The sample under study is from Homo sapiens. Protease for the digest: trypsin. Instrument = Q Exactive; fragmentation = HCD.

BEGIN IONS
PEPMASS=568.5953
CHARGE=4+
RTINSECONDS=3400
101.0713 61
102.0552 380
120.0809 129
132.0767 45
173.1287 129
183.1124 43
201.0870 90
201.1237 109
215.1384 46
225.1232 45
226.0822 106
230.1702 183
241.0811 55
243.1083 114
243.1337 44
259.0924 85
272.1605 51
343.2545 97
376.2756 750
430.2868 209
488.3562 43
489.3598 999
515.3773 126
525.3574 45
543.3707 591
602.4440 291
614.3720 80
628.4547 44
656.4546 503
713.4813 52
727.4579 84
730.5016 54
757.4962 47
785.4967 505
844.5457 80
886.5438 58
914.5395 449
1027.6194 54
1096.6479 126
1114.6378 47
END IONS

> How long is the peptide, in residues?
It contains 16 residues.

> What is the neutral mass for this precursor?
(m/z − 1.00728) × 4 = 2270.352 Da.

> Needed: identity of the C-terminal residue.
It is lysine (K).

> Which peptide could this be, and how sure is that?
  (tmt)-LSLLEELSLAENQLLK(tmt)	almost certain

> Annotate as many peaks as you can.
ion	m/z
Imm-Q	101.0713
Imm-E	102.0552
internal SL-CO	173.1287
internal SL-H2O	183.1124
internal AE	201.0870
internal SL	201.1237
internal LE-CO	215.1384
internal LE-H2O	225.1232
cleaved tag	230.1702
internal EE-H2O	241.0811
internal NQ	243.1083
internal LE	243.1337
internal EE	259.0924
internal SLA	272.1605
b1	343.2545
y1	376.2756
b2	430.2868
y2	489.3598
a3	515.3773
b3-H2O	525.3574
b3	543.3707
y3	602.4440
b4	656.4546
y4-NH3	713.4813
y4	730.5016
b5	785.4967
y5	844.5457
a6	886.5438
b6	914.5395
b7	1027.6194
b8-H2O	1096.6479

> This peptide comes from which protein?
Mimecan (OGN, P20774), residues 166 to 181.